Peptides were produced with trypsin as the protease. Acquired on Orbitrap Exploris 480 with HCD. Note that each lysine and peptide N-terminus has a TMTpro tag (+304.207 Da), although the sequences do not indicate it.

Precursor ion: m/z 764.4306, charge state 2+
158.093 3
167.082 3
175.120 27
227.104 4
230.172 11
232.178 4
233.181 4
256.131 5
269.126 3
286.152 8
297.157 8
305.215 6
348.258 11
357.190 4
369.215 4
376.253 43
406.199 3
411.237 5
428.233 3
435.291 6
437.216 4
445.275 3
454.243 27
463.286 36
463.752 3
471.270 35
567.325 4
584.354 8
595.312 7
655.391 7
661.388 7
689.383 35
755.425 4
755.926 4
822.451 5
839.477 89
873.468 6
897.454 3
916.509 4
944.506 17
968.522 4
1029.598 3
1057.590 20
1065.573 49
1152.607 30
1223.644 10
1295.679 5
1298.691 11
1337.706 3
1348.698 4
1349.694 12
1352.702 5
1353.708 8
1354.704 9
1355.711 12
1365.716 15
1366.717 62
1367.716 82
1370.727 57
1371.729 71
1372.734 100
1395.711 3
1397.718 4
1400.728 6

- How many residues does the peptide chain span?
  It has 12 residues.

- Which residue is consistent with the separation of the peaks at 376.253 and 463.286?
  Observed 87.033, residue mass 87.032, matched to serine (S).

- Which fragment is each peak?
  175.120 = y1; 471.270 = y4; 584.354 = y5; 655.391 = y6; 839.477 = y8; 968.522 = y9; 1065.573 = y10; 1152.607 = y11; 376.253 = b1; 463.286 = b2; 689.383 = b4; 873.468 = b6; 944.506 = b7; 1057.590 = b8; 158.093 = y1-NH3; 286.152 = y2-NH3; 357.190 = y3-NH3; 454.243 = y4-NH3; 567.325 = y5-NH3; 822.451 = y8-NH3; 411.237 = y8-H2O++; 445.275 = b2-H2O; 348.258 = a1; 435.291 = a2; 661.388 = a4; 916.509 = a7; 1029.598 = a8; 755.425 = prec-H2O++; 227.104 = internal PE; 256.131 = internal PSA; 297.157 = internal PAQ; 369.215 = internal PSAL; 595.312 = internal PEPSAL; 305.215 = intact tag; 755.926 = prec-H2O++ isotope

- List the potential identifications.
  ASPEPSALPAQR (prob. 99%)

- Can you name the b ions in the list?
  b1, b2, b4, b6, b7 and b8.

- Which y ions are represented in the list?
  y1, y4, y5, y6, y8, y9, y10 and y11.

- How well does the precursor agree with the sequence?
  From the calculated m/z, 764.4261, an error of +5.8 ppm follows.

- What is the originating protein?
  Membrane-associated phosphatidylinositol transfer protein 1 (Pitpnm1, O35954), residues 620 to 631.